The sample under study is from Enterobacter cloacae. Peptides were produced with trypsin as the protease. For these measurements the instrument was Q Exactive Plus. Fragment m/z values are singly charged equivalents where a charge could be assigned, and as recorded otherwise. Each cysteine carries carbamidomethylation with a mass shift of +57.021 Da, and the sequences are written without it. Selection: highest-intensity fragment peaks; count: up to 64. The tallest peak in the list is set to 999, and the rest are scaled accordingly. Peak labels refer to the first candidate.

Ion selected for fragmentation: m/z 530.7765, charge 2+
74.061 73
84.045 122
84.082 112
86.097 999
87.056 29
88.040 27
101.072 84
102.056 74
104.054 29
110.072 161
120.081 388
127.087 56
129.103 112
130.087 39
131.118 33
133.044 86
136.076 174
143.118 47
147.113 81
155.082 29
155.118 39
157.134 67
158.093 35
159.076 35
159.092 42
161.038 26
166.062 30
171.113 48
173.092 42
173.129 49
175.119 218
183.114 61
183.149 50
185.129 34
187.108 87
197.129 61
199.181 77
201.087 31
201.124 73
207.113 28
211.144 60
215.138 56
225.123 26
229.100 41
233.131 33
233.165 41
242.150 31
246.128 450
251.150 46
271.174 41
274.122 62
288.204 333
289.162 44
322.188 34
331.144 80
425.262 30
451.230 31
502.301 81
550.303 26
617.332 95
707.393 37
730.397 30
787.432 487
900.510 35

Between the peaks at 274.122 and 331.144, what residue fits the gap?
Gap: 57.022 | Match: glycine (G) | Residue mass: 57.021

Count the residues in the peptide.
9 residues in total.

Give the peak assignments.
| m/z | ion |
|---|---|
| 175.12 | y1 |
| 288.20 | y2 |
| 502.30 | y4 |
| 617.33 | y5 |
| 787.43 | y7 |
| 900.51 | y8 |
| 274.12 | b2 |
| 331.14 | b3 |
| 158.09 | y1-NH3 |
| 271.17 | y2-NH3 |
| 133.04 | a1 |
| 246.13 | a2 |
| 143.12 | LG-CO internal |
| 171.11 | LG internal |
| 86.10 | L/I immonium |
| 88.04 | D immonium |

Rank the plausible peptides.
CLGLDVDIR
Reliability: almost certain

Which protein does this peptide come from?
Cyclopropane-fatty-acyl-phospholipid synthase (TUM16652_02650, A0ABD0BQR1), residues 210 to 218 (shared; other genes: 1).

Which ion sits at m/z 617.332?
Ion y5 is the peak at m/z 617.332: the last 5 residues (DVDIR), charge 1+.

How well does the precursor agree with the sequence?
We calculate m/z 530.7764, so the error is +0.2 ppm.